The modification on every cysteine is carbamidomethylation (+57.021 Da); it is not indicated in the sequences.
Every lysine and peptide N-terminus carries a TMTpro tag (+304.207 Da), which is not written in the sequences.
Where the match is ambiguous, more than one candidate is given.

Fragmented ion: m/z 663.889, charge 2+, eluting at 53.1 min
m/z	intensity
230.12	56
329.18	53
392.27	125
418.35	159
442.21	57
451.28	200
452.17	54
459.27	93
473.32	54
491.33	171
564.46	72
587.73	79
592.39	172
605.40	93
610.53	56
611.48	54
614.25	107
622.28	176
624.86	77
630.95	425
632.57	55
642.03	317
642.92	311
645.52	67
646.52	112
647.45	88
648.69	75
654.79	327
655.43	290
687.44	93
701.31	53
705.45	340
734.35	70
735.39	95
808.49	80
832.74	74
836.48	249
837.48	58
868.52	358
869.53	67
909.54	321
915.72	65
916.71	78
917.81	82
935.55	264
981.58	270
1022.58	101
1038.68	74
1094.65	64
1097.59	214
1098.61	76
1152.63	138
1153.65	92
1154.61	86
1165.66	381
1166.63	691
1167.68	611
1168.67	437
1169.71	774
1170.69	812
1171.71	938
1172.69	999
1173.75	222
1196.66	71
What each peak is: 459.27 -> y4+, 230.12 -> y4++, 622.28 -> y5+, 735.39 -> y6+, 836.48 -> y7+, 935.55 -> y8+, 392.27 -> b1+, 491.33 -> b2+, 592.39 -> b3+, 705.45 -> b4+, 868.52 -> b5+, 981.58 -> b6+, 1038.68 -> b7+, 1152.63 -> b8+, 329.18 -> y3-NH3+, 442.21 -> y4-NH3+, 605.40 -> y5-NH3+, 473.32 -> b2-H2O+, 687.44 -> b4-H2O+, 564.46 -> a3+, 654.79 -> p-H2O++, 837.48 -> y7+ isotope, 869.53 -> b5+ isotope, 1153.65 -> b8+ isotope
Ranking: {"SVTIYLGNR": 0.99}
Modified residues: only the fixed ones
Molecular formula: C53[13C]7H100N14[15N]2O17
Calculated mass: 1325.7628 Da
Share of listed intensity explained: 27%
Neutral mass: 1325.763 Da
Order taken from the database: none

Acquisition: Sample species: Homo sapiens. The digesting enzyme was trypsin. Fragmentation by CID; spectra measured on Orbitrap Eclipse. Expect fragment mass errors of up to 0.5 m/z.